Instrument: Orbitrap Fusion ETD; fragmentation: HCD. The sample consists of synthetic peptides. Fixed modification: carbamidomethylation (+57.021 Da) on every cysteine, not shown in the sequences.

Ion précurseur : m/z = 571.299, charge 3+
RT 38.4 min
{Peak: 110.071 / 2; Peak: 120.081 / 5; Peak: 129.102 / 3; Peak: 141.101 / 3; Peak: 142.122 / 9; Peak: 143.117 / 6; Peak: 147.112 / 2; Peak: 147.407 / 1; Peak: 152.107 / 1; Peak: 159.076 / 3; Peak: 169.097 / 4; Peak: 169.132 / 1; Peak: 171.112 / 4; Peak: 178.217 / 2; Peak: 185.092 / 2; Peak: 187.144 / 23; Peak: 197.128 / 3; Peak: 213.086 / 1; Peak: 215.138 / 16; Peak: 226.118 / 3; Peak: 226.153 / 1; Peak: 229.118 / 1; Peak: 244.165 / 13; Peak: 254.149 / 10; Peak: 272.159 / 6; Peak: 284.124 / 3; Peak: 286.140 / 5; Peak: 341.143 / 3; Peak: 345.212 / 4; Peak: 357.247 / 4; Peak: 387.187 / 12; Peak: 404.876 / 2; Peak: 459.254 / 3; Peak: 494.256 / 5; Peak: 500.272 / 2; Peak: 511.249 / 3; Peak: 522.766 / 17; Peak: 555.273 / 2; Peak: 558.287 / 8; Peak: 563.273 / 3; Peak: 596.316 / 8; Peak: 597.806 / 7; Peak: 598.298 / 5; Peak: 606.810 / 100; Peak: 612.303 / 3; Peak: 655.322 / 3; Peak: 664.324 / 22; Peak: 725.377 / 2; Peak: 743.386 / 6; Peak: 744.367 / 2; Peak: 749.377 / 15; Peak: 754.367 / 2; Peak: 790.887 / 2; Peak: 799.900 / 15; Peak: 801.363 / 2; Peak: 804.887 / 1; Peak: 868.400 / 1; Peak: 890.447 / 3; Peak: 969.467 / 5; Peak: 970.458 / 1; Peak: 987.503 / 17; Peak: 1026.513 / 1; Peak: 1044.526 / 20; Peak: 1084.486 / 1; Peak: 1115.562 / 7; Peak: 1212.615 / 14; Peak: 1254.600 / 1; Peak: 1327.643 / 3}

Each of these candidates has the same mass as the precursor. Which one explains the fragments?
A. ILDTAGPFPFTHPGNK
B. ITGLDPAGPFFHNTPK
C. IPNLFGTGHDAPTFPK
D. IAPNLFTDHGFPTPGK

Best fit: B

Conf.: high, 99%
Matched peaks: {"imm H": 110.071, "imm F": 120.081, "y1-18": 129.102, "int. PA-28": 141.101, "int. GL-28": 143.117, "y1": 147.112, "int. TG": 159.076, "int. PA": 169.097, "int. GL": 171.112, "int. DP-28": 185.092, "a2": 187.144, "b2-18": 197.128, "int. DP": 213.086, "b2": 215.138, "int. PAG": 226.118, "y2-18": 226.153, "int. LD": 229.118, "y2": 244.165, "b3-18": 254.149, "b3": 272.159, "int. DPA": 284.124, "int. GLD": 286.140, "int. DPAG": 341.143, "y3": 345.212, "int. TGLD": 387.187, "y4": 459.254, "y8(2+)": 494.256, "b5": 500.272, "y9(2+)": 522.766, "y10(2+)": 558.287, "y5": 596.316, "y11-18(2+)": 597.806, "y11-17(2+)": 598.298, "y11(2+)": 606.810, "y12-18(2+)": 655.322, "y12(2+)": 664.324, "b8": 725.377, "y6": 743.386, "y14(2+)": 749.377, "y15-18(2+)": 790.887, "y15(2+)": 799.900, "y7": 890.447, "y8": 987.503, "y9-18": 1026.513, "y9": 1044.526, "y10": 1115.562, "y11": 1212.615, "y12": 1327.643}